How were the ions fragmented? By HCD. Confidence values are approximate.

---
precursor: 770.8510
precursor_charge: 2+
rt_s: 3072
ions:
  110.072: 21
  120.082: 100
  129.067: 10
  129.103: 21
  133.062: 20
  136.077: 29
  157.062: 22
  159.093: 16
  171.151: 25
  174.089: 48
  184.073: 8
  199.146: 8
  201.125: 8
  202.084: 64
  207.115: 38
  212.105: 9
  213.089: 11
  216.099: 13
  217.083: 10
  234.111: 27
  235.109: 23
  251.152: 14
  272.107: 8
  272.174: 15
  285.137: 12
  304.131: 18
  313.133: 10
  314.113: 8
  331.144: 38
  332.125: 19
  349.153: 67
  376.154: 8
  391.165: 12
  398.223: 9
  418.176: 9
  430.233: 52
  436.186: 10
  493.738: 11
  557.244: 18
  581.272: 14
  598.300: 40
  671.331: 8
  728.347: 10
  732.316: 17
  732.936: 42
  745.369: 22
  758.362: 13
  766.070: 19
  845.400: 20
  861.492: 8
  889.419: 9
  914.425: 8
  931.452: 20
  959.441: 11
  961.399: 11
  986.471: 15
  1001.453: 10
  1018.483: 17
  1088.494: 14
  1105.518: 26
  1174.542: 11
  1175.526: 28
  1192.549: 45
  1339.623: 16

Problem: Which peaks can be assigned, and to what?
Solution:
| m/z | ion |
|---|---|
| 133.062 | y_1+ |
| 234.111 | y_2+ |
| 598.300 | y_5+ |
| 745.369 | y_6+ |
| 931.452 | y_7+ |
| 1018.483 | y_8+ |
| 1105.518 | y_9+ |
| 1192.549 | y_10+ |
| 1339.623 | y_11+ |
| 202.084 | b_2+ |
| 349.153 | b_3+ |
| 436.186 | b_4+ |
| 216.099 | y_2-H2O+ |
| 217.083 | y_2-NH3+ |
| 581.272 | y_5-NH3+ |
| 728.347 | y_6-NH3+ |
| 914.425 | y_7-NH3+ |
| 1001.453 | y_8-NH3+ |
| 1088.494 | y_9-NH3+ |
| 1174.542 | y_10-H2O+ |
| 184.073 | b_2-H2O+ |
| 331.144 | b_3-H2O+ |
| 332.125 | b_3-NH3+ |
| 418.176 | b_4-H2O+ |
| 174.089 | a_2+ |
| 207.115 | int(SF-CO) |
| 235.109 | int(SF) |
| 251.152 | int(HL) |
| 285.137 | int(FH) |
| 398.223 | int(FHL) |
| 110.072 | immonium H |
| 120.082 | immonium F |
| 159.093 | immonium W |

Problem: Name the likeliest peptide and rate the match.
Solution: NSFSSSWFHLNTN - 0.99